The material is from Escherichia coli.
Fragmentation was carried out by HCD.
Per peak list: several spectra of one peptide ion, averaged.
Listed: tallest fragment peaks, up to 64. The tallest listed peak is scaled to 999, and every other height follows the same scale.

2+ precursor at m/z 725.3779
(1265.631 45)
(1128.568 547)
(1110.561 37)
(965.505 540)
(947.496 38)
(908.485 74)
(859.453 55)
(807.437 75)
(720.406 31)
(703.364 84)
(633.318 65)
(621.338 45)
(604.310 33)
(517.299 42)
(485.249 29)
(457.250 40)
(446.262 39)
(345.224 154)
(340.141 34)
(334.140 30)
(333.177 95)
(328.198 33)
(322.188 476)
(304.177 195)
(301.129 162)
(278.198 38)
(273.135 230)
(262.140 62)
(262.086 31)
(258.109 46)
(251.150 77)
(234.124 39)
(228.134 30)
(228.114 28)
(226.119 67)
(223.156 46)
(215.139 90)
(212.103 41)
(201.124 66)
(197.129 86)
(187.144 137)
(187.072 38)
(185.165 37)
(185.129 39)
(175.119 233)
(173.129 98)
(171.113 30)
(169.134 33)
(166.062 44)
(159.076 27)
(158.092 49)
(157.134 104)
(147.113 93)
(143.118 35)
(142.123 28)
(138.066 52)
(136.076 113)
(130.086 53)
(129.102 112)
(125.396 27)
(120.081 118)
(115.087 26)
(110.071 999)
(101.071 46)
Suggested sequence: ALHYGTSVFEGIR, 0.99
Chemical formula: C66H100N18O19
Residues whose order the peaks leave open: A1-L2, F9-E10, G11-I12
Annotated peaks: {"Imm-H": 110.071, "Imm-F": 120.081, "Imm-Y": 136.076, "internal-GI-CO": 143.118, "a2": 157.134, "y1-NH3": 158.092, "internal-GT": 159.076, "internal-GI": 171.113, "y1": 175.119, "b2": 185.129, "internal-EG": 187.072, "internal-LH-CO": 223.156, "internal-LH": 251.150, "internal-HY-CO": 273.135, "internal-HY": 301.129, "b3-H2O": 304.177, "b3": 322.188, "y3-NH3": 328.198, "internal-FEG": 334.140, "y3": 345.224, "a4": 457.250, "b4": 485.249, "y5-NH3": 604.310, "y5": 621.338, "y11(2+)": 633.318, "y6": 720.406, "y7": 807.437, "y8": 908.485, "y9-H2O": 947.496, "y9": 965.505, "y10-H2O": 1110.561, "y10": 1128.568, "y11": 1265.631}